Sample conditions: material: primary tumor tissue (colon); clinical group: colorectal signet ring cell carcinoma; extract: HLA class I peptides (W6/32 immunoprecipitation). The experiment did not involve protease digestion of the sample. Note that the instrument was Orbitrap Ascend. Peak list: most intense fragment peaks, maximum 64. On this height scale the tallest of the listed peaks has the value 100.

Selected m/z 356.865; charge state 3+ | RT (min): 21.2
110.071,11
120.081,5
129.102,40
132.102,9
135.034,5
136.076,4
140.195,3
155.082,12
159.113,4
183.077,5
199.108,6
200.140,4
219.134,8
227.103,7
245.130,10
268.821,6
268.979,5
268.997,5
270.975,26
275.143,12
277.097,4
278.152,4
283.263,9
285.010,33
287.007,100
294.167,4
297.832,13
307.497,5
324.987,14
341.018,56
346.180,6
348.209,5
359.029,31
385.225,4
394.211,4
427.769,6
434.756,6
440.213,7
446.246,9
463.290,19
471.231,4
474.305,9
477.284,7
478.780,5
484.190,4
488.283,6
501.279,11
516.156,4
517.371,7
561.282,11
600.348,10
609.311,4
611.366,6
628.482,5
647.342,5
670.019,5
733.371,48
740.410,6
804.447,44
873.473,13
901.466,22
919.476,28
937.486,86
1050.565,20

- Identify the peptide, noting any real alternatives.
  EAKEHRVSL
ID confidence: firm, 99%

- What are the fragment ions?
  132.102: y(1)
219.134: y(2)
474.305: y(4)
611.366: y(5)
740.410: y(6)
434.756: y(7)++
937.486: b(8)
183.077: b(2)-H2O
440.213: b(4)-H2O
733.371: b(6)-H2O
919.476: b(8)-H2O
110.071: Imm-H

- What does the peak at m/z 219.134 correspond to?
  The peak at m/z 219.134 is assigned to y(2), which represents the last 2 residues (SL), charge 1+.

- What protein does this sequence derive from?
  Golgi apparatus protein 1 (GLG1, Q92896), residues 791 to 799.

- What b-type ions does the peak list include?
  b8.

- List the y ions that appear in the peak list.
  y1, y2, y4, y5, y6 and y7.